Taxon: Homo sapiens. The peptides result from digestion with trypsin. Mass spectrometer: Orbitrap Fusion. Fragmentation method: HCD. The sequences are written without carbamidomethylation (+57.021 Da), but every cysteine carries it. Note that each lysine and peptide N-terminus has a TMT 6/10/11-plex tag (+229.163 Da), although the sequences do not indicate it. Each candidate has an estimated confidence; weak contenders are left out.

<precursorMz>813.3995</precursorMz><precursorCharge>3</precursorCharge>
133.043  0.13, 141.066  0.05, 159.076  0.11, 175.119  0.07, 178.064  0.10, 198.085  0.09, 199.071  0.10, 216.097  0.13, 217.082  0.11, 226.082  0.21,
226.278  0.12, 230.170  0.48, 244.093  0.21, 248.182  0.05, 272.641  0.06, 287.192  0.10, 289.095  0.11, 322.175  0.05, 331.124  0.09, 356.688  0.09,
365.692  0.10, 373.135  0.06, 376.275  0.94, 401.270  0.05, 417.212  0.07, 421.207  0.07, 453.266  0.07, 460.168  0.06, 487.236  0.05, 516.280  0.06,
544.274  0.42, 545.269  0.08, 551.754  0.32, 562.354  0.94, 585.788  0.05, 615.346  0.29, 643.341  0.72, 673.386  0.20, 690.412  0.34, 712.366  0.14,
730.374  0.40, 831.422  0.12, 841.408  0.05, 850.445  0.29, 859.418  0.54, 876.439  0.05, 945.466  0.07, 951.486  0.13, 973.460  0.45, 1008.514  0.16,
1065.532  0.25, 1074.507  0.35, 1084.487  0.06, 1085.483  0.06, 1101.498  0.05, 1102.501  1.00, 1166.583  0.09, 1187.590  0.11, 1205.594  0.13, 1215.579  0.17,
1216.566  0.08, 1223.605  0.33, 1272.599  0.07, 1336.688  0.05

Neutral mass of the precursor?
M = (m/z − 1.00728) × 3 = 2437.177 Da.

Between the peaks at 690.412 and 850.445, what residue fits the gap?
The gap amounts to 160.033; the matching residue is cysteine (C) with carbamidomethylation at residue mass 160.031.

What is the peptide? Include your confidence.
* GPCVSENEIGTGGTCQWK (very high)

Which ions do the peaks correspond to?
376.275 y1 | 562.354 y2 | 690.412 y3 | 850.445 y4 | 951.486 y5 | 1008.514 y6 | 1065.532 y7 | 1166.583 y8 | 1223.605 y9 | 1336.688 y10 | 287.192 b1 | 544.274 b3 | 643.341 b4 | 730.374 b5 | 859.418 b6 | 973.460 b7 | 1102.501 b8 | 1215.579 b9 | 1272.599 b10 | 673.386 y3-NH3 | 417.212 y4-NH3++ | 1205.594 y9-H2O | 712.366 b5-H2O | 841.408 b6-H2O | 1084.487 b8-H2O | 1085.483 b8-NH3 | 516.280 a3 | 615.346 a4 | 831.422 a6 | 945.466 a7 | 1074.507 a8 | 1187.590 a9 | 141.066 internal GT-H2O | 159.076 internal GT | 198.085 internal GTG-H2O | 199.071 internal SE-H2O | 216.097 internal GTG | 217.082 internal SE | 226.082 internal EN-H2O | 244.093 internal EN | 289.095 internal CQ | 331.124 internal SEN | 373.135 internal ENE | 460.168 internal SENE | 133.043 imm(C(cam)) | 230.170 whole tag